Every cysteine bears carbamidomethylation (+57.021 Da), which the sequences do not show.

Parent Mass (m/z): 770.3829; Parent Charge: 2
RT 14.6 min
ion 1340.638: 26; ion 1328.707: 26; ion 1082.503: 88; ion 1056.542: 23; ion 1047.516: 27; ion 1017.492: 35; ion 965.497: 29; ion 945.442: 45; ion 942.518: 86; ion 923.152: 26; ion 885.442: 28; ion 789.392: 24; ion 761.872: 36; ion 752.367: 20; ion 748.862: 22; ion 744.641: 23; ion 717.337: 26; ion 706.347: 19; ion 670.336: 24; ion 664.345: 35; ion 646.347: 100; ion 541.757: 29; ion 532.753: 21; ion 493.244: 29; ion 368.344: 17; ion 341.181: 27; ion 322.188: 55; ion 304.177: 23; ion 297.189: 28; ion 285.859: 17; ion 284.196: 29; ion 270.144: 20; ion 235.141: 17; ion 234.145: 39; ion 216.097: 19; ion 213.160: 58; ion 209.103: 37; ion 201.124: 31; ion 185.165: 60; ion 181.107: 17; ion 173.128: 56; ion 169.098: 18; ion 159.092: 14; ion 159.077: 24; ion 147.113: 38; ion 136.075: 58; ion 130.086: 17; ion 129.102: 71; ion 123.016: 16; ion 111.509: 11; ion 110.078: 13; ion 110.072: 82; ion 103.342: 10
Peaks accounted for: {"y1 +K": 147.11, "y4 +MSQ": 493.24, "y8": 945.44, "y9 +H": 1082.50, "y9++": 541.76, "y12++ +SAV": 670.34, "b2 +SI": 201.12, "b10": 1047.52, "y1-H2O": 129.10, "y1-NH3": 130.09, "y9-H2O++": 532.75, "b3-H2O": 270.14, "b4-H2O": 341.18, "b7-H2O": 664.35, "a2": 173.13, "precursor-NH3++": 761.87, "imm H": 110.07}
Leading candidate: SISAVHSIHDMSQK
Match probability: 90%
Mods: none; Calculated monoisotopic mass: 1538.7511 Da; Precursor mass error: +0.1 ppm; Backbone bonds with an ion: 5 of 13; Measured neutral mass: 1538.751 Da; Residues whose order the peaks leave open: S1-I2, S3-V5, S7-D10, M11-Q13

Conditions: organism=Vibrio cholerae O1 biovar El Tor str. N16961. Cells lysed by French Press, membranes pelleted by ultracentrifugation, SDS-PAGE gel cut into 10 bands, in-gel trypsin digestion, nanoLC-MS/MS on Orbitrap Fusion Lumos, data-dependent acquisition. The sample: strain: N16961; material: membrane fraction; fraction: gel band 10. Protease used: trypsin. Instrument for these spectra: Orbitrap Fusion Lumos.